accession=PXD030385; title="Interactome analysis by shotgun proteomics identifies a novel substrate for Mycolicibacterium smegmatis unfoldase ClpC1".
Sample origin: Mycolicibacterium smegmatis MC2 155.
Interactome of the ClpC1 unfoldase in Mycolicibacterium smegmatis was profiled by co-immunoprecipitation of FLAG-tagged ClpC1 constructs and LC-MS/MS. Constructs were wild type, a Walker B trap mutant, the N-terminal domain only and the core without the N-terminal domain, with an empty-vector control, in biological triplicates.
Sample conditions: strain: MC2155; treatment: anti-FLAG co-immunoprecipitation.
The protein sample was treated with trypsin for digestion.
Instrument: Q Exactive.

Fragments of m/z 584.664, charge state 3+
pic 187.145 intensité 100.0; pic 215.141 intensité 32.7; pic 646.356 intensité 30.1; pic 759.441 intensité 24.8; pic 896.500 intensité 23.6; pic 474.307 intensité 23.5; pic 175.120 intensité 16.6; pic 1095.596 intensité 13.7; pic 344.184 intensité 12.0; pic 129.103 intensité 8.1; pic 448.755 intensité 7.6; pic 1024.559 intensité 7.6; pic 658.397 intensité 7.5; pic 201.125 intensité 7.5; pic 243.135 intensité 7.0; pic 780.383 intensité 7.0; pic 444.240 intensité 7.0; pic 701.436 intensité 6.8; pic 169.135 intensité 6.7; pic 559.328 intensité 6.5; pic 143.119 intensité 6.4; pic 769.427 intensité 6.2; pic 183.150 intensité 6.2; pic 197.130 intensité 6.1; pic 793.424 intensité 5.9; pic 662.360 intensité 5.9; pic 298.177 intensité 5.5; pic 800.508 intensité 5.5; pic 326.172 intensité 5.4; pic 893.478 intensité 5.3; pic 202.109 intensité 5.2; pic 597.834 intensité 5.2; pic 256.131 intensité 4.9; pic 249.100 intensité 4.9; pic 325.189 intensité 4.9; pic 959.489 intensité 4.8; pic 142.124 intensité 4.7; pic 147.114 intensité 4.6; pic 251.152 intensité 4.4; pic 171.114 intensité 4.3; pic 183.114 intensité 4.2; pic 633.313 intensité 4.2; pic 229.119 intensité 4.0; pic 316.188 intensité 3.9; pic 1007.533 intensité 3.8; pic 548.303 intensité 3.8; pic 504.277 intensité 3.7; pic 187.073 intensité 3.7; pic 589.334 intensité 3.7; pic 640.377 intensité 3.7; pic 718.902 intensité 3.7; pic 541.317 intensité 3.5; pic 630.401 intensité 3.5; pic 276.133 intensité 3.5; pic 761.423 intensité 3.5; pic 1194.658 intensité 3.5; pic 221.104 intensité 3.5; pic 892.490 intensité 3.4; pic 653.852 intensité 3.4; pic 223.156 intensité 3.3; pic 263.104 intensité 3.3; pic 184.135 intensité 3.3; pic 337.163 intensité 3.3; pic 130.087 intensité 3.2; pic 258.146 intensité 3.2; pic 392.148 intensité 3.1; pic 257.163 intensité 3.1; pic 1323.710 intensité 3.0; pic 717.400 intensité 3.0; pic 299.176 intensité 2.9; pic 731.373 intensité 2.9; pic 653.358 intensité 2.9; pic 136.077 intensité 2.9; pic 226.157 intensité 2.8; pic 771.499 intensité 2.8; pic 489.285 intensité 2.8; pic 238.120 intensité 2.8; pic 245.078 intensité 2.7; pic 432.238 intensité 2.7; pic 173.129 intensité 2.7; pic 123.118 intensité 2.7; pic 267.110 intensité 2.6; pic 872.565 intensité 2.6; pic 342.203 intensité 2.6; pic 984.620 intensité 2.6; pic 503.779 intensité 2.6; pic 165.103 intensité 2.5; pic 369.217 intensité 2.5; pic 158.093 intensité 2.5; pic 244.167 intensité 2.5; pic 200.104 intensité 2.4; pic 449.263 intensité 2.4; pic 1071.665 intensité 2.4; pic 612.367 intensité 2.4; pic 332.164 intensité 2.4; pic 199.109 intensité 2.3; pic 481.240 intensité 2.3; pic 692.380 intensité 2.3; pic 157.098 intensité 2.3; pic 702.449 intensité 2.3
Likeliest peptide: TLTLEVAQHLGDSLVR, 0.99
Molecular formula: C76H130N22O25 | Share of listed intensity explained: 65% | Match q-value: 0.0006 | Protein: ATP synthase subunit beta (atpD, A0R200) | Location: 48-63 | Organism: Mycolicibacterium smegmatis | Observed mass: 1750.970 Da | Order not fixed by the main ion series: T1-L2, S13-V15
Assigned peaks:
- 143.119: int. VA-CO
- 158.093: y1-NH3
- 171.114: int. VA
- 173.129: int. SL-CO
- 175.120: y1
- 183.114: int. SL-H2O
- 187.145: a2
- 197.130: b2-H2O
- 200.104: int. AQ
- 201.125: int. SL
- 215.141: b2
- 223.156: int. HL-CO
- 229.119: int. EV
- 243.135: int. LE
- 251.152: int. HL
- 257.163: y2-NH3
- 298.177: b3-H2O
- 299.176: int. VAQ
- 316.188: b3
- 326.172: int. TLE-H2O
- 337.163: int. AQH
- 342.203: int. LEV
- 344.184: int. TLE
- 448.755: y8^2
- 474.307: y4
- 503.779: y9-H2O^2
- 548.303: y10^2
- 589.334: y5
- 597.834: y11^2
- 646.356: y6
- 653.358: y12-H2O^2
- 653.852: y12-NH3^2
- 662.360: y12^2
- 718.902: y13^2
- 759.441: y7
- 769.427: y14^2
- 896.500: y8
- 1007.533: y9-NH3
- 1024.559: y9
- 1095.596: y10
- 1194.658: y11
- 1323.710: y12